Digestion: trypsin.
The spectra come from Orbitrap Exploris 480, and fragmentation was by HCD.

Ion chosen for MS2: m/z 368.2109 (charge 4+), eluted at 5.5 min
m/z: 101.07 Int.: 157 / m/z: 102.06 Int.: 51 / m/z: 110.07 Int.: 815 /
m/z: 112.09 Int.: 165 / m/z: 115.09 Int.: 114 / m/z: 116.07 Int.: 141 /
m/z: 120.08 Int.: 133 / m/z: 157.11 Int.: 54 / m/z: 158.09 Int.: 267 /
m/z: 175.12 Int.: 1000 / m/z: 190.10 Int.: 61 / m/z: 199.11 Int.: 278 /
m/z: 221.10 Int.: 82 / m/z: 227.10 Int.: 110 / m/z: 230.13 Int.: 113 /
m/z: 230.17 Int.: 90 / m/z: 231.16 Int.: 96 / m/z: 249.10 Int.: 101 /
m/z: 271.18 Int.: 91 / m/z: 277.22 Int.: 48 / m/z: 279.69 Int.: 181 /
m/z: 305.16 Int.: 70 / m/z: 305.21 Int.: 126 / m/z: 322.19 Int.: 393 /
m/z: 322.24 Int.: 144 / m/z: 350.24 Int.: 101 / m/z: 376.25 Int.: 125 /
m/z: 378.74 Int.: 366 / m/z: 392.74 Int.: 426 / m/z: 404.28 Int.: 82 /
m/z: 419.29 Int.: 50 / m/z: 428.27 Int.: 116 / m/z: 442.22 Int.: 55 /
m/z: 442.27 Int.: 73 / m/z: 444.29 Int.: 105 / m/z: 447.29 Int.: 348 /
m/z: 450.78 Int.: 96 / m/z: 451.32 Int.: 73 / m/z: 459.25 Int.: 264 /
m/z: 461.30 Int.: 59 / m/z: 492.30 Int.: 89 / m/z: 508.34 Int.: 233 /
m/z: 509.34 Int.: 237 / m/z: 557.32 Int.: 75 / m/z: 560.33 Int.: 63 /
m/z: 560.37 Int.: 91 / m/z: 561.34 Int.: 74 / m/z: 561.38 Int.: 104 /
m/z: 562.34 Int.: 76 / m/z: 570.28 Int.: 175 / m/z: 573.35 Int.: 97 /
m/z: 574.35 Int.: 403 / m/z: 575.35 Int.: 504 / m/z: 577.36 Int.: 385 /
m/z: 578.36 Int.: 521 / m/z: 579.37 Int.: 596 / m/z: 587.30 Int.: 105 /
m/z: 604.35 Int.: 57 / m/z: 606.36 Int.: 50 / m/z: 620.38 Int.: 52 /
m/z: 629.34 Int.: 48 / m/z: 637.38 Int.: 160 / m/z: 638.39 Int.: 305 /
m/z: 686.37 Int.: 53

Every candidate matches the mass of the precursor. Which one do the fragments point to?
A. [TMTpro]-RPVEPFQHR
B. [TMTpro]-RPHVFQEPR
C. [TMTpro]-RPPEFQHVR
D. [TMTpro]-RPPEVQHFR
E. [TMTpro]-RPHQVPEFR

(D)
Matched b and y ion counts: 5 for A, 3 for B, 5 for C, 10 for D and 4 for E.

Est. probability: 0.99
Peak assignments: 101.07 (imm(Q)); 102.06 (imm(E)); 110.07 (imm(H)); 112.09 (imm(R-NH3)); 120.08 (imm(F)); 157.11 (y1-H2O); 158.09 (y1-NH3); 175.12 (y1); 230.13 (y3++); 231.16 (b1++); 271.18 (b2-NH3++); 279.69 (b2++); 305.16 (y2-NH3); 305.21 (cleaved tag); 322.19 (y2); 392.74 (b4++); 442.22 (y3-NH3); 442.27 (b5++); 459.25 (y3); 570.28 (y4-NH3); 587.30 (y4); 686.37 (y5)